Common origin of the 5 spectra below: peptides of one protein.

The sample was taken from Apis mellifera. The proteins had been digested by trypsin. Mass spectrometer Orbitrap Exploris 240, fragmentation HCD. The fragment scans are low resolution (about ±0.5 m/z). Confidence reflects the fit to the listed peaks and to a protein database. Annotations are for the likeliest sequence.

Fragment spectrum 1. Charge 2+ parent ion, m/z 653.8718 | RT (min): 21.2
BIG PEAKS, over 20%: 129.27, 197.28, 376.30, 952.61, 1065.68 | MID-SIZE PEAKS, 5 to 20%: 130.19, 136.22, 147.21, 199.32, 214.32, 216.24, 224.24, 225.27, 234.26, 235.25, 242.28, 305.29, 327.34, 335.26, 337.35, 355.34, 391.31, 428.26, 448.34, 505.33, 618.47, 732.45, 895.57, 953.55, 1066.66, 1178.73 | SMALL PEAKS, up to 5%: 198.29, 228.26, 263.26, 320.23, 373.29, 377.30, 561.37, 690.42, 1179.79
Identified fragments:
- 147.21: y1
- 234.26: y2
- 305.29: y3
- 376.30: y4
- 505.33: y5
- 618.47: y6
- 732.45: y7
- 895.57: y8
- 448.34: y8++
- 952.61: y9
- 1065.68: y10
- 1178.73: y11
- 242.28: b2
- 355.34: b3
- 129.27: y1-H2O
- 216.24: y2-H2O
- 224.24: b2-H2O
- 337.35: b3-H2O
- 214.32: a2
- 327.34: a3
- 136.22: imm Y
- 377.30: y4 13C
- 953.55: y9 13C
- 1066.66: y10 13C
- 1179.79: y11 13C
Peptide: KILGYNLEAASK
Certainty: 99%
Could also be: none in contention

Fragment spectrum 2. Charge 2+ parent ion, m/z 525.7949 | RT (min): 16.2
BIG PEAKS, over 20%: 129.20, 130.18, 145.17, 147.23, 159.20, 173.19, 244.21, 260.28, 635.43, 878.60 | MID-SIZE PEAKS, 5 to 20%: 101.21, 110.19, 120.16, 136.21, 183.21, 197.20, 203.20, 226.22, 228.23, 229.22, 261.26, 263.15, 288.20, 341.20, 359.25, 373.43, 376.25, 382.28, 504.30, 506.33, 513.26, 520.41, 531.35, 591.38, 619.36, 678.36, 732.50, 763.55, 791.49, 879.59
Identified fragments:
- 147.23: y1
- 260.28: y2
- 373.43: y3
- 520.41: y4
- 635.43: y5
- 763.55: y6
- 382.28: y6++
- 878.60: y7
- 173.19: b2
- 288.20: b3
- 531.35: b5
- 678.36: b6
- 791.49: b7
- 129.20: y1-H2O
- 513.26: b5-H2O
- 145.17: a2
- 120.16: imm F
- 879.59: y7 13C
Peptide: TADKDFLLK
Certainty: 99%
Could also be: none in contention

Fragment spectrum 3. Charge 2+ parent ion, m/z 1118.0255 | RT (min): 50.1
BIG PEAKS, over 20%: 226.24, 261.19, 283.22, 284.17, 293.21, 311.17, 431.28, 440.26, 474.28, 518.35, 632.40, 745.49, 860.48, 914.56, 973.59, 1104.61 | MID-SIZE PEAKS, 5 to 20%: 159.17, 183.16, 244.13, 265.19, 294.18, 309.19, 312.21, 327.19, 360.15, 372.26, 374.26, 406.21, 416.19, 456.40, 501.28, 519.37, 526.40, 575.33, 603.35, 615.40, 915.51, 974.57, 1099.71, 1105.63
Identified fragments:
- 261.19: y2
- 374.26: y3
- 431.28: y4
- 518.35: y5
- 632.40: y6
- 745.49: y7
- 860.48: y8
- 973.59: y9
- 1104.61: y10
- 311.17: b2
- 474.28: b3
- 603.35: b4
- 244.13: y2-NH3
- 501.28: y5-NH3
- 615.40: y6-NH3
- 293.21: b2-H2O
- 283.22: a2
- 575.33: a4
- 159.17: imm W
- 519.37: y5 13C
- 974.57: y9 13C
- 1105.63: y10 13C
Peptide: YFYEIDNWMLDLNSGLNK
Certainty: 99%
Could also be: none in contention

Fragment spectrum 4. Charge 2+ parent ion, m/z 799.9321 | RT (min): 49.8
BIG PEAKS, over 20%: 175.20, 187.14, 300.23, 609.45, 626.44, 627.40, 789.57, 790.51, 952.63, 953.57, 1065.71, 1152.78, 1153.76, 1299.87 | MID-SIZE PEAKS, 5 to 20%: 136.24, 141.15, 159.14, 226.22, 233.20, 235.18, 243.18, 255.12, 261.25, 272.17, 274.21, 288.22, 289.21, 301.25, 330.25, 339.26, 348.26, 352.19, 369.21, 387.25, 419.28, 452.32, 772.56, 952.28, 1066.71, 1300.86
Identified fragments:
- 175.20: y1
- 288.22: y2
- 626.44: y5
- 789.57: y6
- 952.63: y7
- 1065.71: y8
- 1152.78: y9
- 1299.87: y10
- 187.14: b2
- 300.23: b3
- 609.45: y5-NH3
- 772.56: y6-NH3
- 159.14: a2
- 272.17: a3
- 419.28: a4
- 136.24: imm Y
- 627.40: y5 13C
- 790.51: y6 13C
- 953.57: y7 13C
- 1066.71: y8 13C
- 1153.76: y9 13C
- 1300.86: y10 13C
Peptide: GELFSLYYPQLLR
Certainty: 99%
Could also be: none in contention

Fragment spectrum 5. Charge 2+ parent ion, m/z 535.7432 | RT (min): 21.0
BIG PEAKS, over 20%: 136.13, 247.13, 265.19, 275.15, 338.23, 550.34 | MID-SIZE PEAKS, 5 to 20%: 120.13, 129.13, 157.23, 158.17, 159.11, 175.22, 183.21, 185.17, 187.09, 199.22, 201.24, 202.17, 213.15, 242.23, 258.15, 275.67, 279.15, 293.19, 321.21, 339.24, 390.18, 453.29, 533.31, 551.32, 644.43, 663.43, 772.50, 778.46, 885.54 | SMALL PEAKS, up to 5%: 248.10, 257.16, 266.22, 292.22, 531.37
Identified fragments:
- 175.22: y1
- 338.23: y2
- 453.29: y3
- 550.34: y4
- 275.67: y4++
- 663.43: y5
- 778.46: y6
- 293.19: b2
- 157.23: y1-H2O
- 321.21: y2-NH3
- 533.31: y4-NH3
- 275.15: b2-H2O
- 390.18: b3-H2O
- 265.19: a2
- 136.13: imm Y
- 551.32: y4 13C
Peptide: EYDLPDYR
Certainty: 99%
Could also be: none in contention

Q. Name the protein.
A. Hexamerin 70a (Hex70a, A0A8U0WQF3).

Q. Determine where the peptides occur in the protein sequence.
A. TADKDFLLK (28-36), GELFSLYYPQLLR (94-106), EYDLPDYR (248-255), KILGYNLEAASK (387-398), YFYEIDNWMLDLNSGLNK (539-556).

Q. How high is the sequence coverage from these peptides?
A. 60 of 684 amino acid residues (9%).